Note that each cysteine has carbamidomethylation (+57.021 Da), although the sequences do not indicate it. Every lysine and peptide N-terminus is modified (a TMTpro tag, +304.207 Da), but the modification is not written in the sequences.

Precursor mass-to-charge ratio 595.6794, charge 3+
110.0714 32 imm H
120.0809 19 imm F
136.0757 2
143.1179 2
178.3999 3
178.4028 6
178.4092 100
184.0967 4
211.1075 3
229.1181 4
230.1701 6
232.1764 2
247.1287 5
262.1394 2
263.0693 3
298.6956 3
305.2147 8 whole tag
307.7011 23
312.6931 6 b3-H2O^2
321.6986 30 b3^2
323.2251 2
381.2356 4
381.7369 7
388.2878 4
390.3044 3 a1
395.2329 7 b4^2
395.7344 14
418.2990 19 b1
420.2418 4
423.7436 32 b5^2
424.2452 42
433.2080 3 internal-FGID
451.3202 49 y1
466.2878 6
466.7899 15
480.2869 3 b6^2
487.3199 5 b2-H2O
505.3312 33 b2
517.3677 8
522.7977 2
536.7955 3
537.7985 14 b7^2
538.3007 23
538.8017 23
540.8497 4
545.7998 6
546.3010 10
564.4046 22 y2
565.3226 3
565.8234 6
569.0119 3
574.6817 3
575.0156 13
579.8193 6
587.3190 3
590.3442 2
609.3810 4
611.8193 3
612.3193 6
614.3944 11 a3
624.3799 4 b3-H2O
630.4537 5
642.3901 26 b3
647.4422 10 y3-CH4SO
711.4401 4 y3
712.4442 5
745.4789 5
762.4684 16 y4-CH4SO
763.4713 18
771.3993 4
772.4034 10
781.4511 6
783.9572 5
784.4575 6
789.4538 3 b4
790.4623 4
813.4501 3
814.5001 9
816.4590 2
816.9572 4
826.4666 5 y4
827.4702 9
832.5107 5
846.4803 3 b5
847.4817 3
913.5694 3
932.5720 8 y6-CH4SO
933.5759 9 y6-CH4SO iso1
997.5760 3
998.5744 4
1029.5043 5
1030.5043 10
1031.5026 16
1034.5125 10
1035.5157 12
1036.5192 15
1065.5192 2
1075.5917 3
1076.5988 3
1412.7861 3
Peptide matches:
1) LSHFGIDM[+15.9949]LK (confidence 0.99)
PTMs: oxidation on M8; Elemental formula: C69[13C]14H135N15[15N]4O21S; Calculated monoisotopic mass: 1784.0152 Da; Mass error: +0.7 ppm; Explained intensity: 39%; Bond coverage: 9 of 9; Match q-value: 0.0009; Protein's organism: Homo sapiens; Observed mass: 1784.016 Da; Cleavage: one end was not made by the enzyme

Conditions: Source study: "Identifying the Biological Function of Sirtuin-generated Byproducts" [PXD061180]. Sample origin: Homo sapiens. The sample: strain: HCT116; material: cell lysate; extract: soluble fraction after 48-58 °C heat gradient; multiplexed treatments: water control, O-acetyl-ADP-ribose, ADP-ribose, nicotinamide, NAD, AMP (1 mM each). The enzyme used for digestion was trypsin. Setup: Orbitrap Fusion Lumos, HCD.